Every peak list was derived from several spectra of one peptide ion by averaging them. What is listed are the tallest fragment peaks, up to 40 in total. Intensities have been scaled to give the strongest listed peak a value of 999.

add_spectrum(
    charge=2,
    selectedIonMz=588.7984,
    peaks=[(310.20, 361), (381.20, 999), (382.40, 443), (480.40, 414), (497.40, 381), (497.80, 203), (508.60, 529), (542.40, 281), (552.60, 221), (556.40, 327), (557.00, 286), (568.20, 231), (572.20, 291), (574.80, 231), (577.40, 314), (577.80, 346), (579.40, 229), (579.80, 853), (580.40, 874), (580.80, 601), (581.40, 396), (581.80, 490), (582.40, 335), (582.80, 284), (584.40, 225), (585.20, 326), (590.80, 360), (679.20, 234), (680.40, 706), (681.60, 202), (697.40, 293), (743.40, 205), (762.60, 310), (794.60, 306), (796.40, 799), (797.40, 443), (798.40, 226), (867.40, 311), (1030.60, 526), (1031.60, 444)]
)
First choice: E[Glu->pyro-Glu]AAENSLVAYK
How sure: almost certain
Modifications: cyclisation to pyroglutamate on E1 | Molecular formula: C52H81N13O18 | Explained intensity: 42%
Labelled peaks: 310.20 y(2); 381.20 y(3); 480.40 y(4); 497.80 y(9)++; 579.80 precursor-H2O++; 584.40 b(6); 680.40 y(6); 681.60 y(6) 13C; 697.40 b(7); 794.60 y(7); 796.40 b(8); 797.40 b(8) 13C; 867.40 b(9); 1030.60 b(10)

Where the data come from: The sample is from Danio rerio. Fragmentation mode: CID. Fragment tolerance: 0.5 m/z.